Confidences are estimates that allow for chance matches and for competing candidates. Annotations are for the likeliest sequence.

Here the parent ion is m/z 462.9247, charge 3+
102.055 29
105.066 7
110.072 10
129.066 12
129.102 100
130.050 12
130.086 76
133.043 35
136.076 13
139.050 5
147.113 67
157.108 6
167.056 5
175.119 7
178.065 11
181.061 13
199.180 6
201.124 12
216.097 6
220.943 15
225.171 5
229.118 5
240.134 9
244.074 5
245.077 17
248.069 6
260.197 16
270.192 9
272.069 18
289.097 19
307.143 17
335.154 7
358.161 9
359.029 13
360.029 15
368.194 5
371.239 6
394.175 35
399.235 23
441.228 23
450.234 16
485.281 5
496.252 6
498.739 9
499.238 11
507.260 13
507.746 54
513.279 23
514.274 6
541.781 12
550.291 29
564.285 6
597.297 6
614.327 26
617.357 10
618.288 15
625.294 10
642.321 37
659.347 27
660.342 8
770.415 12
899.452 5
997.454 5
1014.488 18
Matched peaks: 147.113 (y1); 260.197 (y2); 617.357 (y5); 270.192 (b2); 399.235 (b3); 513.279 (b4); 642.321 (b5); 770.415 (b6); 899.452 (b7); 450.234 (b7 2+); 1014.488 (b8); 507.746 (b8 2+); 564.285 (b9 2+); 129.102 (y1-H2O); 130.086 (y1-NH3); 496.252 (b4-NH3); 625.294 (b5-NH3); 441.228 (b7-H2O 2+); 997.454 (b8-NH3); 498.739 (b8-H2O 2+); 499.238 (b8-NH3 2+); 371.239 (a3); 485.281 (a4); 614.327 (a5); 201.124 (internal DI-CO); 229.118 (internal DI); 245.077 (internal ED); 358.161 (internal EDI); 102.055 (imm E)
Hits:
* RLENEKEDIIK | almost certain, 99%
Modified residues: none
Formula: C59H103N17O21
Monoisotopic mass: 1385.7514 Da
Matched intensity: 60%
Bonds covered: 9 of 10
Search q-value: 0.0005
Species: Plasmodium falciparum
Observed mass: 1385.752 Da
Order not shown by the fragments: R1-L2

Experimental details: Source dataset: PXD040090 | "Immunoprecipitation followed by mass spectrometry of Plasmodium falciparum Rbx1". In terms of species, the sample is from Plasmodium falciparum 3D7. Digestion enzyme: trypsin. The spectra come from Q Exactive HF, and fragmentation was by HCD.